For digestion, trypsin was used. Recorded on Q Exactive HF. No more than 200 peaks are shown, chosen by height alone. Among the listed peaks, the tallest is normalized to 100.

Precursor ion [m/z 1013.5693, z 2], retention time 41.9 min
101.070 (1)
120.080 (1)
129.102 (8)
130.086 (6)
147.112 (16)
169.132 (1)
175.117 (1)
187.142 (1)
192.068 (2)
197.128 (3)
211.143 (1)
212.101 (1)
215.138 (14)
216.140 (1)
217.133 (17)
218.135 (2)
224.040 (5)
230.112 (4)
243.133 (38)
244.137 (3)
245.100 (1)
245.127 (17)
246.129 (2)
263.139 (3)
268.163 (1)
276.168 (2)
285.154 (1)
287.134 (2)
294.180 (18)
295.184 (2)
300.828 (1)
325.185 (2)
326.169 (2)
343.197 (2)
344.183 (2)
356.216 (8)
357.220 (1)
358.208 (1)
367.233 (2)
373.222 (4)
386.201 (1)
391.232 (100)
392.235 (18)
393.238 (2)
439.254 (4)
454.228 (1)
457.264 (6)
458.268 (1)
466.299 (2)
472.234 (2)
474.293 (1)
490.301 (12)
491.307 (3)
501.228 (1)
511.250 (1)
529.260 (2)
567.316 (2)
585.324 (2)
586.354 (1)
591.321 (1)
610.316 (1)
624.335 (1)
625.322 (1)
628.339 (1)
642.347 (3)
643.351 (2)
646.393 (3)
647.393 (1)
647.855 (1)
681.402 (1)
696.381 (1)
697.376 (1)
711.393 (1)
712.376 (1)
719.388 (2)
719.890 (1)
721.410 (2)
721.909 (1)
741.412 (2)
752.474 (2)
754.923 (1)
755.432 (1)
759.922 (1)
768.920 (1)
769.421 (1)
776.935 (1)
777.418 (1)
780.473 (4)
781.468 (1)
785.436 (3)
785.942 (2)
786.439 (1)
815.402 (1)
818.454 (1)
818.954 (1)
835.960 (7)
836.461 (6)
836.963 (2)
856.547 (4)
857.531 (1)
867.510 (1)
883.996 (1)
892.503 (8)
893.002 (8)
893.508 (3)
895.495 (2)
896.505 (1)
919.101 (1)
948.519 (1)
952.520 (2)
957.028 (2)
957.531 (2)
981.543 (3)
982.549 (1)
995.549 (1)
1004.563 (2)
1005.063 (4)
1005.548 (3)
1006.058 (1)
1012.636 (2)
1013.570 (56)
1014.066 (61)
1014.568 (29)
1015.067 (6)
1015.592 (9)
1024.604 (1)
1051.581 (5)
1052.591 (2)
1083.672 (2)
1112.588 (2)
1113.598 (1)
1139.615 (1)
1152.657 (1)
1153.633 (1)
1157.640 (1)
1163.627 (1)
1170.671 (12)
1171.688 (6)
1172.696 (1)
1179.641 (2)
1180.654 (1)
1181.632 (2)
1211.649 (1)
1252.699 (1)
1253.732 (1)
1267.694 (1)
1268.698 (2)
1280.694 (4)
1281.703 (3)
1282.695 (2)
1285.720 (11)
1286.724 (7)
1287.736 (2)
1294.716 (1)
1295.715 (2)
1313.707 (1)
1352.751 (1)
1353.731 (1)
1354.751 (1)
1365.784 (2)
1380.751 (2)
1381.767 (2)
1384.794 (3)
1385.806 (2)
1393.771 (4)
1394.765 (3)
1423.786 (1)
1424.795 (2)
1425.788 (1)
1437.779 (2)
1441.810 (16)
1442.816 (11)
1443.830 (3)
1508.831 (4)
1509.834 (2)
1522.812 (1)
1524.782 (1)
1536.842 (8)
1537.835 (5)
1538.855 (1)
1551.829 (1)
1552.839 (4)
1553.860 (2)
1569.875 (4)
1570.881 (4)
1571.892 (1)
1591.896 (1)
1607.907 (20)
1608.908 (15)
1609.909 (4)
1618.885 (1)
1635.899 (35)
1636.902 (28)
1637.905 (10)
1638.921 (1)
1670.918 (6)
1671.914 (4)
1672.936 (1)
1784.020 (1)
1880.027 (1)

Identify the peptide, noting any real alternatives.
IEITQGVDSARPIGVVPFK, 0.99

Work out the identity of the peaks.
m/z 101.070: Q immonium
m/z 120.080: F immonium
m/z 129.102: y1-H2O
m/z 130.086: y1-NH3
m/z 147.112: y1
m/z 169.132: internal VP-CO
m/z 197.128: internal VP
m/z 211.143: internal PI
m/z 212.101: internal TQ-H2O
m/z 215.138: a2
m/z 216.140: a2 isotope
m/z 217.133: internal PF-CO
m/z 218.135: internal PF-CO isotope
m/z 230.112: internal TQ
m/z 243.133: b2
m/z 244.137: b2 isotope
m/z 245.127: internal PF
m/z 246.129: internal PF isotope
m/z 268.163: internal PIG
m/z 276.168: y2-H2O
m/z 285.154: internal QGV
m/z 287.134: internal TQG
m/z 294.180: y2
m/z 295.184: y2 isotope
m/z 325.185: internal ITQ-H2O
m/z 326.169: internal EIT-H2O
m/z 343.197: internal ITQ
m/z 344.183: internal EIT
m/z 356.216: b3
m/z 357.220: b3 isotope
m/z 367.233: internal PIGV
m/z 373.222: y3-H2O
m/z 386.201: internal TQGV
m/z 391.232: y3
m/z 392.235: y3 isotope
m/z 393.238: y3 2nd isotope
m/z 439.254: b4-H2O
m/z 457.264: b4
m/z 458.268: b4 isotope
m/z 466.299: internal PIGVV
m/z 490.301: y4
m/z 491.307: y4 isotope
m/z 567.316: b5-H2O
m/z 585.324: b5
m/z 624.335: b6-H2O
m/z 625.322: b6-NH3
m/z 642.347: b6
m/z 643.351: b6 isotope
m/z 646.393: y6
m/z 647.393: y6 isotope
m/z 719.388: b14^2
m/z 719.890: b14^2 isotope
m/z 721.410: y14^2
m/z 721.909: y14^2 isotope
m/z 741.412: b7
m/z 759.922: b15-H2O^2
m/z 768.920: b15^2
m/z 769.421: b15^2 isotope
m/z 785.436: y15^2
m/z 785.942: y15^2 isotope
m/z 786.439: y15^2 2nd isotope
m/z 818.454: b16^2
m/z 818.954: b16^2 isotope
m/z 835.960: y16^2
m/z 836.461: y16^2 isotope
m/z 836.963: y16^2 2nd isotope
m/z 883.996: y17-NH3^2
m/z 892.503: y17^2
m/z 893.002: y17^2 isotope
m/z 893.508: y17^2 2nd isotope
m/z 948.519: y18-NH3^2
m/z 957.028: y18^2
m/z 957.531: y18^2 isotope
m/z 1004.563: prec-H2O^2
m/z 1005.063: prec-NH3^2
m/z 1013.570: prec^2
m/z 1014.066: prec^2 isotope
m/z 1014.568: prec^2 2nd isotope
m/z 1015.067: prec^2 3rd isotope
m/z 1083.672: y10
m/z 1268.698: y12-NH3
m/z 1285.720: y12
m/z 1286.724: y12 isotope
m/z 1287.736: y12 2nd isotope
m/z 1352.751: a13
m/z 1380.751: b13
m/z 1384.794: y13
m/z 1385.806: y13 isotope
m/z 1423.786: y14-H2O
m/z 1424.795: y14-NH3
m/z 1425.788: y14-NH3 isotope
m/z 1437.779: b14
m/z 1441.810: y14
m/z 1442.816: y14 isotope
m/z 1443.830: y14 2nd isotope
m/z 1508.831: a15
m/z 1509.834: a15 isotope
m/z 1536.842: b15
m/z 1537.835: b15 isotope
m/z 1552.839: y15-NH3
m/z 1569.875: y15
m/z 1570.881: y15 isotope
m/z 1571.892: y15 2nd isotope
m/z 1607.907: a16
m/z 1608.908: a16 isotope
m/z 1609.909: a16 2nd isotope
m/z 1618.885: b16-NH3
m/z 1635.899: b16
m/z 1636.902: b16 isotope
m/z 1637.905: b16 2nd isotope
m/z 1638.921: b16 3rd isotope
m/z 1670.918: y16
m/z 1671.914: y16 isotope
m/z 1880.027: b18

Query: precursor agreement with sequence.
The deviation from the calculated m/z of 1013.5702 is -0.9 ppm.

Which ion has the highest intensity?
m/z 391.232: y3, the last 3 residues (PFK), charge 1+.

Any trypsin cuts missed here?
None present.